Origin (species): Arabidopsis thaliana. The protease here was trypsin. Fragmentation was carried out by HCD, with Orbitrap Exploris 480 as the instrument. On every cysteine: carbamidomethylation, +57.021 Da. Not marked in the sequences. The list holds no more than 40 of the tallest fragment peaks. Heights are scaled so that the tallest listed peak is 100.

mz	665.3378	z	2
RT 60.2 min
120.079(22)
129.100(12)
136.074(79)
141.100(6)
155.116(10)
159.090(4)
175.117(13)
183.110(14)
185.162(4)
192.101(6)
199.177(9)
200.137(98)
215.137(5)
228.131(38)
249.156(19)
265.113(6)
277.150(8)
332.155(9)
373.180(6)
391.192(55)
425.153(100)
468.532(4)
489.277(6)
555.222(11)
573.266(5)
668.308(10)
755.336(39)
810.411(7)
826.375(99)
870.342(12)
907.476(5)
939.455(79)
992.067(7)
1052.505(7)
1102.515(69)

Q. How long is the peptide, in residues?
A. Number of residues: 11.

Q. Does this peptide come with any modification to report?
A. No, nothing to report.

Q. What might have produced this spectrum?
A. NLYIASICYGR
Certainty: 0.99

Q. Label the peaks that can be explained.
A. 136.074: imm. Y, 175.117: y1, 200.137: a2, 228.131: b2, 249.156: int(LY-CO), 277.150: int(LY), 373.180: b3-H2O, 391.192: b3, 555.222: y4, 668.308: y5, 755.336: y6, 826.375: y7, 939.455: y8, 1102.515: y9

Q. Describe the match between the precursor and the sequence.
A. m/z calculated: 665.3346. Resulting error: +4.8 ppm.

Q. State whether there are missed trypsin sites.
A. No missed sites.

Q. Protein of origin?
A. non-specific serine/threonine protein kinase (AT9943_LOCUS7689, A0A7G2EDA2), residues 705 to 715; it is shared, with other genes numbering 8.

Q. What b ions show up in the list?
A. b2 and b3.